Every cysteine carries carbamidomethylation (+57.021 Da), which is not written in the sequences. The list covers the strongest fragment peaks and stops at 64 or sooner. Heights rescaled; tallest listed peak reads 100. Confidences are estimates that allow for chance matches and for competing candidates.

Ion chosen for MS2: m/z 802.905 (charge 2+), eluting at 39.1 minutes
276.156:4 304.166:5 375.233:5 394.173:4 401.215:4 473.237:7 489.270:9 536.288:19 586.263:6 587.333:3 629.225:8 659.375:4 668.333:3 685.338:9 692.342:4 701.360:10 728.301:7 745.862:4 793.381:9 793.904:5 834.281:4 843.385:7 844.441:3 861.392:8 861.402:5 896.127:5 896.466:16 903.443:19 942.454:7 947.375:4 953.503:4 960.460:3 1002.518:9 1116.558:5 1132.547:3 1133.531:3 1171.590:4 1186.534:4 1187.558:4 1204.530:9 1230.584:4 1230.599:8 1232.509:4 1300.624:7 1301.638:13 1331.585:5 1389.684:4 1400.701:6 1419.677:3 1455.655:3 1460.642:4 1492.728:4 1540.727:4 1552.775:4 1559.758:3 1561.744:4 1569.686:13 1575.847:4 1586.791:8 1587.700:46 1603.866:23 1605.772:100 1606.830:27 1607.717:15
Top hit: GFVANNVDEAVAAAEK
Probability correct: 99%
Mods: none; Matched intensity: 19%; Bonds covered: 9 of 15; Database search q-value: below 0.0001; From protein: Succinate--CoA ligase [ADP-forming] subunit beta (sucC, A0A3M7L5H1); Protein positions: 22-37; Stretches of unproven order: G1-F2, D8-E9, A10-V11, E15-K16
Peaks accounted for:
- 276.156: y2 +EK
- 489.270: y5 +AAA
- 659.375: y7 +AV
- 903.443: y9 +DE
- 1002.518: y10 +V
- 1116.558: y11 +N
- 1230.599: y12 +N
- 1301.638: y13 +A
- 1400.701: y14 +V
- 304.166: b3 +GFV
- 692.342: y14-NH3(2+)
- 586.263: b6-NH3
- 685.338: b7-NH3
- 793.904: parent-H2O(2+)

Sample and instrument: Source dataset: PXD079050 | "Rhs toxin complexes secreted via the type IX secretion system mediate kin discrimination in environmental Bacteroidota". The sample was prepared from Chryseobacterium nematophagum. Sample details: material: culture supernatant (secreted proteins); time: overnight culture; extract: TCA precipitation. enzyme=trypsin. Source instrument: timsTOF HT.